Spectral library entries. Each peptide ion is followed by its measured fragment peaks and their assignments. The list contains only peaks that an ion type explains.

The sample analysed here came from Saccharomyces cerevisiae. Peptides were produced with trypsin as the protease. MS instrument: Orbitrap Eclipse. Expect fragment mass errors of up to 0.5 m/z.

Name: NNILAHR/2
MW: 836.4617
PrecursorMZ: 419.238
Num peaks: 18
175.1 124 y_1+
201.1 63 a_2+
212.1 63 b_2-NH3+
229.1 211 b_2+
312.2 57 y_2+
314.1 49 a_3+
325.1 54 b_3-NH3+
342.2 263 b_3+
410.7 999 prec-H2O++
496.3 544 y_4+
497.3 100 y_4+ isotope
526.4 24 b_5+
591.3 34 y_5-H2O+
609.4 252 y_5+
610.4 47 y_5+ isotope
663.3 39 b_6+
664.3 22 b_6+ isotope
723.3 26 y_6+
Confidence: probable